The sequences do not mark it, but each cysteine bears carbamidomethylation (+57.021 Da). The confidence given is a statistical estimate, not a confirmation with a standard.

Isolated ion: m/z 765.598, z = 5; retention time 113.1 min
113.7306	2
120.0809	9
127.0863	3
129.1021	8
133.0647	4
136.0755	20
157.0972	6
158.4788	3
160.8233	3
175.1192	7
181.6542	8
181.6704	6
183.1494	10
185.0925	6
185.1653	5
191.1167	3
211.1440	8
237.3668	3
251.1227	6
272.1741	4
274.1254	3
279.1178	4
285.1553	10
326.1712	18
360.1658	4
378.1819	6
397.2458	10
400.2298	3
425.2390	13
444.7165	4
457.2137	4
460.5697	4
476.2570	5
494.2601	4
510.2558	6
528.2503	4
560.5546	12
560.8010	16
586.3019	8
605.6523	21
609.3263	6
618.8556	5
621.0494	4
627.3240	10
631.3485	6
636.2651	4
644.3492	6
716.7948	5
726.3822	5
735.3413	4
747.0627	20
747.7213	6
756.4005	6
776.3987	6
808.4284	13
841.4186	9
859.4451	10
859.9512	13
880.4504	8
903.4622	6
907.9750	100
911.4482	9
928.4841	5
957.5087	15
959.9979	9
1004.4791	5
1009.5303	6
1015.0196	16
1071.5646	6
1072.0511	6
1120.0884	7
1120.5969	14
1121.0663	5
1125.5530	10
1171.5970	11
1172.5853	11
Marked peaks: y_1 +R at 175.12 | y_10 at 1171.60 | y_10²⁺ at 586.30 | y_12³⁺ +HA at 460.57 | y_16²⁺ at 859.45 | y_17²⁺ +P at 907.98 | y_17³⁺ at 605.65 | y_18²⁺ +V at 957.51 | y_19²⁺ +D at 1015.02 | y_20²⁺ +L at 1071.56 | y_21²⁺ +P at 1120.09 | y_21³⁺ at 747.06 | y_23³⁺ +PS at 808.43 | b_2 +GV at 157.10 | b_3 +Q at 285.16 | b_11 at 1125.55 | a_2 at 129.10 | internal LP-CO at 183.15 | internal PS at 185.09 | internal LP at 211.14 | internal PLD at 326.17 | internal PLDV at 425.24 | internal PMLD at 457.21 | internal PSPLD at 510.26 | internal PMLDA at 528.25 | internal PSPLDV at 609.33 | immonium Y at 136.08 | y_16²⁺+i at 859.95 | y_21²⁺+i at 1120.60
Top hit: GVQPMLDAVVDYLPSPLDVPPAIGHAPAKEDEEVVR (prob. 0.90)
Formula: C171H271N43O54S
Monoisotopic mass: 3822.9502 Da
Protein: Elongation factor G (fusA, P9WNM7)
Precursor neutral mass: 3822.954 Da

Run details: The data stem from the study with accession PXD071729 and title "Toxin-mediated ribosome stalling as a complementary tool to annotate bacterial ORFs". Sample species: Mycobacterium tuberculosis H37Rv. Proteins were digested with trypsin. Instrument | Orbitrap Eclipse.